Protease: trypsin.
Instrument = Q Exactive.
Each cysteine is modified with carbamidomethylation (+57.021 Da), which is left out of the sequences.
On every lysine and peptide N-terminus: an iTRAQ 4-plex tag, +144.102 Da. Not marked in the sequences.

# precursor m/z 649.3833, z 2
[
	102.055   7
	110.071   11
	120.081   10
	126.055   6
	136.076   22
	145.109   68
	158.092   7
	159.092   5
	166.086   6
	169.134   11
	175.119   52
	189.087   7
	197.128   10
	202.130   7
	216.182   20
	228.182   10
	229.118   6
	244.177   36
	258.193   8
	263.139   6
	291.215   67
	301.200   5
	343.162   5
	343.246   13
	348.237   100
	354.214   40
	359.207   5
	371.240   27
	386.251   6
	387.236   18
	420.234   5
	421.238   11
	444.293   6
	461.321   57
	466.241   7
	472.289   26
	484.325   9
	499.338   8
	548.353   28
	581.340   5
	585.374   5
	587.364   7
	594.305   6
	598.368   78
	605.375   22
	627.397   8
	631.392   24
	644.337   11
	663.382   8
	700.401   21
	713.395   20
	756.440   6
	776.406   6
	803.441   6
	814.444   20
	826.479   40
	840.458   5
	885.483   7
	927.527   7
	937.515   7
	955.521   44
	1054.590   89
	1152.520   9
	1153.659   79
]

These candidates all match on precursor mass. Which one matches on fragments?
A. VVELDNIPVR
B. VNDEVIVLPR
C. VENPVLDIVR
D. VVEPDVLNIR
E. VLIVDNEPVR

A: VVELDNIPVR. Count the b and y ions that match: 15 for A, 5 for B, 3 for C, 7 for D and 5 for E.

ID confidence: secure
Matched peaks: [(1054.590, "y9"), (598.368, "y5"), (145.109, "intact tag"), (175.119, "y1"), (955.521, "y8"), (354.214, "y3-NH3"), (826.479, "y7"), (244.177, "b1"), (371.240, "y3"), (472.289, "b3"), (700.401, "b5"), (814.444, "b6"), (713.395, "y6"), (216.182, "a1"), (343.246, "b2"), (169.134, "int. PV-CO"), (197.128, "int. PV"), (484.325, "y4"), (158.092, "y1-NH3"), (927.527, "b7"), (937.515, "y8-H2O"), (102.055, "E immonium"), (229.118, "int. VE"), (444.293, "a3"), (585.374, "b4"), (343.162, "int. LDN"), (581.340, "y5-NH3")]